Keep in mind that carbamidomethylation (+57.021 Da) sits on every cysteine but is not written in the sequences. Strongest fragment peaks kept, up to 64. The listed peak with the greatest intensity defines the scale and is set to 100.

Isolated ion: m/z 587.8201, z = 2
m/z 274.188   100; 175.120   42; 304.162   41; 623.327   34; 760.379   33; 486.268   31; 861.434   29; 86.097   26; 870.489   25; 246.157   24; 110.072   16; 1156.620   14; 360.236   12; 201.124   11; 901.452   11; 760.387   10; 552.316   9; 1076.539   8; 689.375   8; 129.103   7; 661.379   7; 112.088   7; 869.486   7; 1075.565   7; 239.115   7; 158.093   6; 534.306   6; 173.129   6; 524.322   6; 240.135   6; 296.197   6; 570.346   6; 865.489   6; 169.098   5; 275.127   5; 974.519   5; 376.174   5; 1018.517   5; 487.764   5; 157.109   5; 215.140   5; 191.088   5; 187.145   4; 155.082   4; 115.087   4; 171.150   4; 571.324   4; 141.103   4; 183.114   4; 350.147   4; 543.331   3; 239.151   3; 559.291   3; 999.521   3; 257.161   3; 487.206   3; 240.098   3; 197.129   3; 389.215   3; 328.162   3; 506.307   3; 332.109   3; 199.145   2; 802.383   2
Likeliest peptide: VTITHHPDVR
Assignment confidence: firm
Formula: C51H83N17O15
Precursor mass error: +0.2 ppm
Intensity explained: 63%
Bond coverage: 9 of 9
Identified fragments: 86.10 [immonium L/I]; 110.07 [immonium H]; 112.09 [immonium R-NH3]; 157.11 [y1-H2O]; 158.09 [y1-NH3]; 173.13 [a2]; 175.12 [y1]; 183.11 [b2-H2O]; 187.15 [internal TI-CO]; 197.13 [internal TI-H2O]; 201.12 [b2]; 215.14 [internal TI]; 239.12 [internal TH]; 257.16 [y2-NH3]; 274.19 [y2]; 275.13 [internal HH]; 296.20 [b3-H2O]; 350.15 [internal HPD]; 376.17 [internal THH]; 389.22 [y3]; 486.27 [y4]; 487.21 [internal HHPD]; 487.76 [y8^2+]; 524.32 [a5]; 534.31 [b5-H2O]; 552.32 [b5]; 623.33 [y5]; 661.38 [a6]; 689.38 [b6]; 760.39 [y6]; 861.43 [y7]; 901.45 [b8]; 974.52 [y8]; 1075.57 [y9]

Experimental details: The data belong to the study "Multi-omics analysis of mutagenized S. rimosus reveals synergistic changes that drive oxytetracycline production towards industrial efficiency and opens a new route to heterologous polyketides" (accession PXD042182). Taxon: Streptomyces rimosus subsp. rimosus. Sample details: material: cells. Peptides were generated by digestion with trypsin. The instrument used was Q Exactive HF. Fragment m/z values are singly charged equivalents where a charge could be assigned, and as recorded otherwise.